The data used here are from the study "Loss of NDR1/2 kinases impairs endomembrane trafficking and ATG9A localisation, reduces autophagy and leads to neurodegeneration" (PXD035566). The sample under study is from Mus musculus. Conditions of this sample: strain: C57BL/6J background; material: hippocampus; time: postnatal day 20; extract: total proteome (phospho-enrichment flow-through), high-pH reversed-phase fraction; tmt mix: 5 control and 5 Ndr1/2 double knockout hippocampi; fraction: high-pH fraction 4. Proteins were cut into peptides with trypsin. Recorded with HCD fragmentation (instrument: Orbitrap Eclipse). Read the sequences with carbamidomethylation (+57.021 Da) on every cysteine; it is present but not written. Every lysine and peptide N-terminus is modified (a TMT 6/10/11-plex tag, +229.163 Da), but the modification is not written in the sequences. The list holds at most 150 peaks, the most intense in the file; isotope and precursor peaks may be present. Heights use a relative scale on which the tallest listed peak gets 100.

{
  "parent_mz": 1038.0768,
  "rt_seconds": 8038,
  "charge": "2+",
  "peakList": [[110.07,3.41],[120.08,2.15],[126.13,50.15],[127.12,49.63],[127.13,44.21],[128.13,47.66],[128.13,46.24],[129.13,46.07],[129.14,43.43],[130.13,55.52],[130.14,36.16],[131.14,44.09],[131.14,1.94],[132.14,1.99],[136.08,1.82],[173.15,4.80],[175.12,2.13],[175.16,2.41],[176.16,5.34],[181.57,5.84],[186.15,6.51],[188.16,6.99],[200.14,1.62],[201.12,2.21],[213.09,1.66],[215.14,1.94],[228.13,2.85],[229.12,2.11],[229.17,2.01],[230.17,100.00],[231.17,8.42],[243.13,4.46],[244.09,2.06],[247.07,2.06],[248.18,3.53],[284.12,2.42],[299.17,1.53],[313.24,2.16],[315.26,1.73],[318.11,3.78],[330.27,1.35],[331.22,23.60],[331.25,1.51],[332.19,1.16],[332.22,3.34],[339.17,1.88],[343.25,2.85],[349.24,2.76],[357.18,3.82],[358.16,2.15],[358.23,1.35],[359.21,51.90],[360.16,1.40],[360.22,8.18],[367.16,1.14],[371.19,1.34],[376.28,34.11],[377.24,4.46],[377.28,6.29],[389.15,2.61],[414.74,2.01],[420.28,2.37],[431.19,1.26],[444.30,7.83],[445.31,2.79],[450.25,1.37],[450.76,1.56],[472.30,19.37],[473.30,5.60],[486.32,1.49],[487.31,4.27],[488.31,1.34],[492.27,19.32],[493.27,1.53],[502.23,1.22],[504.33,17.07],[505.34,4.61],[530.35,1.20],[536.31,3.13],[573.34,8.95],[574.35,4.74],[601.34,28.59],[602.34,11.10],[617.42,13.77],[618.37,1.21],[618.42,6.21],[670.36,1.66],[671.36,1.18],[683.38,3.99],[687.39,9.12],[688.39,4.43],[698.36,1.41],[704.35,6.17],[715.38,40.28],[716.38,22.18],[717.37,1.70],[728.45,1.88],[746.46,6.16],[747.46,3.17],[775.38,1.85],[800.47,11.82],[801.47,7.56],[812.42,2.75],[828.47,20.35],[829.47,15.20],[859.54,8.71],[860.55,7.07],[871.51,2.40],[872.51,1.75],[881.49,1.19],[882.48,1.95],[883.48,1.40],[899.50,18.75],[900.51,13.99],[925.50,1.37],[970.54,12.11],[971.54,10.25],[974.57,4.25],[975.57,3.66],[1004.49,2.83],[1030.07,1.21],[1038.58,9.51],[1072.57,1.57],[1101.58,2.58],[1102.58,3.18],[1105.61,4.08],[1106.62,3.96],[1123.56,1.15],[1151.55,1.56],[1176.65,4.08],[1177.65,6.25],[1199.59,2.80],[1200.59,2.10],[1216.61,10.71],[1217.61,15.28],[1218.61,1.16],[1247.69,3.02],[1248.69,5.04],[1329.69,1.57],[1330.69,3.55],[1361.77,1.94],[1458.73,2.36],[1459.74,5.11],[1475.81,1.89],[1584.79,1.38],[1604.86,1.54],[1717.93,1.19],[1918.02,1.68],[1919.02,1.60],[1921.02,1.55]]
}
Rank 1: ELENLAAMDLELQK (prob. 99%)
Formula: C85[13C]8H157N19[15N]2O29S | Precursor mass error: +0.2 ppm | Intensity explained: 87% | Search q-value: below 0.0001 | Observed mass: 2074.139 Da
Ions assigned:
230.17 tag ion
130.13 tag reporter
359.21 b1
126.13 tag reporter
127.12 tag reporter
128.13 tag reporter
128.13 tag reporter
129.13 tag reporter
127.13 tag reporter
131.14 tag reporter
129.14 tag reporter
715.38 b4
130.14 tag reporter
376.28 y1
601.34 b3
331.22 a1
716.38 b4 iso1
828.47 b5
472.30 b2
899.50 b6
504.33 y2
1217.61 b9 iso1
829.47 b5 iso1
900.51 b6 iso1
617.42 y3
970.54 b7
800.47 a5
602.34 b3 iso1
1216.61 b9
971.54 b7 iso1
687.39 a4
573.34 a3
859.54 y5
231.17 tag ion iso1
360.22 b1 iso1
444.30 a2
801.47 a5 iso1
860.55 y5 iso1
377.28 y1 iso1
618.42 y3 iso1
746.46 y4
473.30 b2 iso1
574.35 a3 iso1
505.34 y2 iso1
243.13 int LE
688.39 a4 iso1
487.31 y2-17
974.57 y6
1105.61 y7
1176.65 y8
1106.62 y7 iso1
357.18 int LEN
318.11 int AMD
975.57 y6 iso1
332.22 a1 iso1
1102.58 b8 iso1
747.46 y4 iso1
1247.69 y9
228.13 int NL
1199.59 b9-17
445.31 a2 iso1
389.15 int AAMD
1101.58 b8
871.51 a6
1458.73 b11
201.12 int DL-28
358.16 int DLE
229.12 int DL
1200.59 b9-17 iso1
244.09 int EN
247.07 int MD
132.14 tag reporter iso1
882.48 b6-17
215.14 int LE-28
131.14 tag reporter
728.45 y4-18
339.17 int LEN-18
872.51 a6 iso1
200.14 int NL-28
1329.69 b10
299.17 int NLA
486.32 y2-18
698.36 b4-17
883.48 b6-17 iso1
360.16 int MDL
488.31 y2-17 iso1
371.19 int ELQ
431.19 int AMDL
881.49 b6-18
1218.61 b9 iso2
Further peaks fit a co-eluting peptide: FDPDATQFIEFCK [z=2] - b2 492.27, y2 536.31, y3 683.38, b4 704.35, b5 775.38, y4 812.42, y5 925.50, b7 1004.49, y6 1072.57, b8 1151.55, y11 1584.79